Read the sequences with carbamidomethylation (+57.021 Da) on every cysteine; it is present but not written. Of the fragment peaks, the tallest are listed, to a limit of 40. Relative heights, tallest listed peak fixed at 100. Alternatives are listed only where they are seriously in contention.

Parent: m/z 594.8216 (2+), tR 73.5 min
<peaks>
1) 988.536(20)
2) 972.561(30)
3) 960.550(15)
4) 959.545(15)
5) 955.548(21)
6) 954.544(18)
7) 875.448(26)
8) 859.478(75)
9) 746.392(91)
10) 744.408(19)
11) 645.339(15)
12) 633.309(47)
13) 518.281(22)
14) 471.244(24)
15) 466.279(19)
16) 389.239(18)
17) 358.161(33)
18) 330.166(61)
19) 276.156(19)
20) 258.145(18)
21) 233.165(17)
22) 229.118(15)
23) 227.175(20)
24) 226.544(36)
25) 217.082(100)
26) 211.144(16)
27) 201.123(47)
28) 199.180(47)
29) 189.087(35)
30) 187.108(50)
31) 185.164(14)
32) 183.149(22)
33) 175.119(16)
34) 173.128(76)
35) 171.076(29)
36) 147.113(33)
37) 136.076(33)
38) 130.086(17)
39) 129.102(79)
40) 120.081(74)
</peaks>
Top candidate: TDLLIDEIEK (99%)
Mods: none
Molecular formula: C52H89N11O20
Explained intensity: 63%
Backbone bonds with an ion: 8 of 9
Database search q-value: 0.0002
Organism: Fervidobacterium pennivorans
Annotation:
<peaks>
1) 988.536(20) none
2) 972.561(30) y8
3) 960.550(15) none
4) 959.545(15) none
5) 955.548(21) y8-H2O M+1
6) 954.544(18) y8-H2O
7) 875.448(26) none
8) 859.478(75) y7
9) 746.392(91) y6
10) 744.408(19) none
11) 645.339(15) none
12) 633.309(47) y5
13) 518.281(22) y4
14) 471.244(24) LIDE internal
15) 466.279(19) none
16) 389.239(18) y3
17) 358.161(33) IDE internal
18) 330.166(61) b3
19) 276.156(19) y2
20) 258.145(18) y2-H2O
21) 233.165(17) none
22) 229.118(15) DL internal
23) 227.175(20) LL internal
24) 226.544(36) none
25) 217.082(100) b2
26) 211.144(16) none
27) 201.123(47) DL-CO internal
28) 199.180(47) LL-CO internal
29) 189.087(35) a2
30) 187.108(50) none
31) 185.164(14) none
32) 183.149(22) none
33) 175.119(16) none
34) 173.128(76) none
35) 171.076(29) none
36) 147.113(33) y1
37) 136.076(33) none
38) 130.086(17) y1-NH3
39) 129.102(79) y1-H2O
40) 120.081(74) none
</peaks>

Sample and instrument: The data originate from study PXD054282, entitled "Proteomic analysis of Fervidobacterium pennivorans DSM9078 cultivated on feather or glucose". The sample under study is from Fervidobacterium pennivorans DSM 9078. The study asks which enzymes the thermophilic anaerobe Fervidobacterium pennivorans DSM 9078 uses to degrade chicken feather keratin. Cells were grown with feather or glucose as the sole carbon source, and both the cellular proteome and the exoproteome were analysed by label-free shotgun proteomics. Recorded for this sample: strain: DSM 9078; genome: CP003260. Digestion protease: trypsin. Recorded on Orbitrap Exploris 480.